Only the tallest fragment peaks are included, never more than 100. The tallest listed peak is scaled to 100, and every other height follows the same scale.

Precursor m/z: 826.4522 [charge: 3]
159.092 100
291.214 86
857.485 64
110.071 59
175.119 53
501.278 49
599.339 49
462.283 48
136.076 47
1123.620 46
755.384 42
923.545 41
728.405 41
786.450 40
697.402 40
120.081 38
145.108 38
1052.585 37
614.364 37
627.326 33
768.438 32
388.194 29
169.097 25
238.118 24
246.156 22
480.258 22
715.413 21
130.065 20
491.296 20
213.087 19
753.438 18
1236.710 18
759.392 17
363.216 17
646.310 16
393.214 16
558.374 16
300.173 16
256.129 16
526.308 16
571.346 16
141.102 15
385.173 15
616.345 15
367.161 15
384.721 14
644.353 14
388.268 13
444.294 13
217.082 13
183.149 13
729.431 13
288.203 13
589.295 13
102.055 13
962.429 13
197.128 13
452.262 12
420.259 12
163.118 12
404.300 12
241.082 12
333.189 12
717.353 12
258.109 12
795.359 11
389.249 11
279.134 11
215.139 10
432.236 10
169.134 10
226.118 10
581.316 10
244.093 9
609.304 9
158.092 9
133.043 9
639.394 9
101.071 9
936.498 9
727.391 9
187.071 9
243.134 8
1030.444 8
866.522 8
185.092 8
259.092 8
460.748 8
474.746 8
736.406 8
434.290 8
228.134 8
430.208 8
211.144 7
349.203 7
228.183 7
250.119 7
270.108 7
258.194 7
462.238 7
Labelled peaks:
m/z 175.119: y(1)
m/z 288.203: y(2)
m/z 389.249: y(3)
m/z 526.308: y(4)
m/z 639.394: y(5)
m/z 753.438: y(6)
m/z 866.522: y(7)
m/z 923.545: y(8)
m/z 1052.585: y(9)
m/z 1123.620: y(10)
m/z 1236.710: y(11)
m/z 388.194: b(2)
m/z 501.278: b(3)
m/z 614.364: b(4)
m/z 715.413: b(5)
m/z 786.450: b(6)
m/z 857.485: b(7)
m/z 158.092: y(1)-NH3
m/z 736.406: y(6)-NH3
m/z 697.402: b(5)-H2O
m/z 768.438: b(6)-H2O
m/z 238.118: int PAS-H2O
m/z 256.129: int PAS
m/z 258.109: int AEG
m/z 385.173: int PASE
m/z 101.071: Q immonium
m/z 102.055: E immonium
m/z 110.071: H immonium
m/z 145.108: intact tag
Call: [iTRAQ4plex]-QDLLTAAPASEIAEGLNLHTIR
Confidence: 99%
Other possibilities: -
Chemical formula: C105[13C]3H181N30[15N]O35
Theoretical neutral mass: 2476.3407 Da
Error: -2.4 ppm
Share of listed intensity explained: 39%
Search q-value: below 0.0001
Taxon: Mus musculus
Observed mass: 2476.335 Da
Order taken from the database: Q1-D2, P8-E11

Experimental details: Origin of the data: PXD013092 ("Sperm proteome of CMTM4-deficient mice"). This one is from Mus musculus. Experimental condition: material: sperm; itraq mix: Cmtm4 knockout and wild type. Proteins were digested with trypsin. For these measurements the instrument was Q Exactive.